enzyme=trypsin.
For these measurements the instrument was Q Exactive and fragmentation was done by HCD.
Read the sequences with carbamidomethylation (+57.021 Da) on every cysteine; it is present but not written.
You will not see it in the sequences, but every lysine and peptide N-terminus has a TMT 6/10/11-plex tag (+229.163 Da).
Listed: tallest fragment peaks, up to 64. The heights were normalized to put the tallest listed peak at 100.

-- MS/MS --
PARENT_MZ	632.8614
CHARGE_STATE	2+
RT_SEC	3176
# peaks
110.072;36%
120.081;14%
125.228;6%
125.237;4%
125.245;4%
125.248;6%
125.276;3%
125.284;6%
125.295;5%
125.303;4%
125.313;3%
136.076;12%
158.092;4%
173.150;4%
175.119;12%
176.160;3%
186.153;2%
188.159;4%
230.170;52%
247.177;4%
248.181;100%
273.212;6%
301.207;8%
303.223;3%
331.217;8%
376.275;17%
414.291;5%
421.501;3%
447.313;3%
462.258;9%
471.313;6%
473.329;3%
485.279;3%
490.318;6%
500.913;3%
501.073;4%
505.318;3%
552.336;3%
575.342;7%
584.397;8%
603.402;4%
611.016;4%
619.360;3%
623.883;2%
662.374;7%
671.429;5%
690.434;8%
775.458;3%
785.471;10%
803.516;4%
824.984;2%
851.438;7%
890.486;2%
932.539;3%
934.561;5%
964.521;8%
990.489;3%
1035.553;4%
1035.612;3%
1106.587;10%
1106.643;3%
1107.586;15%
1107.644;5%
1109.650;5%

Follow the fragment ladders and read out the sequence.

The precursor, m/z 632.8614 with charge state 2+, has neutral mass 1263.708 Da.

The y ladder begins at 19.018 (water plus a proton) and is read from the C-terminus:
y1 175.119: +156.101 = R
y? 851.438: +676.319 = a gap, not read here
y? 964.521: +113.083 = L/I
Whole peptide (MH+) minus the last y ion: 300.19 = A with the terminal +229.16

The b ions, taken from the N-terminus, build up from a proton (1.007):
b1 301.207: +300.200 = A with the terminal +229.16
b2 414.291: +113.084 = L/I
b3 471.313: +57.022 = G
b4 584.397: +113.084 = L/I
b5 671.429: +87.032 = S
b6 785.471: +114.042 = N
b7 932.539: +147.068 = F
MH+ less water exceeds the last b ion by 314.17, corresponding to a gap, not read here

Joining the ladders at b 932.539 and y 175.119: 158.06 = possibly A + S, or G + T (order not shown)

Reading, N- to C-terminus: ALGLSNF[158.06]R (unresolved stretches are given as masses). Leu and Ile weigh the same, so both are written L.

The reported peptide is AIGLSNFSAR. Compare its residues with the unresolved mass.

SA weighs 158.069, for the gap of 158.06.
The peptide's calculated mass is 1263.714 Da.

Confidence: 0.99
Peak identities:
- immonium F, 120.081
- y1-NH3, 158.092
- y1, 175.119
- intact tag, 230.170
- a1, 273.212
- b1, 301.207
- b2, 414.291
- b3, 471.313
- b4, 584.397
- b5, 671.429
- b6, 785.471
- y8, 851.438
- b7, 932.539
- y9, 964.521
Likely interfering peptide: TMLSLNK, 2+, precursor 632.89. Ions: y1 376.275, b2 462.258, y2 490.318, b3 575.342, y3 603.402, b4 662.374, y4 690.434, b5 775.458, y5 803.516, y6 934.561